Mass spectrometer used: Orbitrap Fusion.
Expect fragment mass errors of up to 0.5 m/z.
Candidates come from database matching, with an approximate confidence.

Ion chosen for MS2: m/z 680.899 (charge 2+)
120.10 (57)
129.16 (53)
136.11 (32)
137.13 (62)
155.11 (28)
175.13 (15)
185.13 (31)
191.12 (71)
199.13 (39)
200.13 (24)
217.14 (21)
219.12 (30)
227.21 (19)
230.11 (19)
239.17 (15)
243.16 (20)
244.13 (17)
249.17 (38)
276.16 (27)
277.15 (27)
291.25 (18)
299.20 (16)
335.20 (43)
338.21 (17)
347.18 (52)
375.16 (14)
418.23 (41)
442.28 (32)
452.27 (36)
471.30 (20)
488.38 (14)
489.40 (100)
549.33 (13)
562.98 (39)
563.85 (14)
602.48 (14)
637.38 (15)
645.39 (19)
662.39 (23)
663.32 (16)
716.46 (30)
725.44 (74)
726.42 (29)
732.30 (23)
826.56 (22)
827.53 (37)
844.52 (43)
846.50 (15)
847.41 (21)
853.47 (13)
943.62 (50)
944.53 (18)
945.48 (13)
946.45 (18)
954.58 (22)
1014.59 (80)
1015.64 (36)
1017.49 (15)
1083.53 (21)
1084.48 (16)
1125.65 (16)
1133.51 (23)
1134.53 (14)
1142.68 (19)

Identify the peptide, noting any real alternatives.
AFQAVQNLPTK[+8.0142]K[+8.0142] - 99%

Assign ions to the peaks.
mz,ion
120.10,Imm-F
137.13,y1-H2O
155.11,y1
191.12,a2
219.12,b2
291.25,y2
347.18,b3
418.23,b4
471.30,y4-H2O
489.40,y4
602.48,y5
645.39,b6 or y11++
716.46,y6
826.56,y7-H2O
844.52,y7
943.62,y8
944.53,y8 M+1
1014.59,y9
1015.64,y9 M+1
1125.65,y10-NH3
1142.68,y10

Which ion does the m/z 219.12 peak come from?
The peak at m/z 219.12 is b2: the first 2 residues (AF), charge 1+.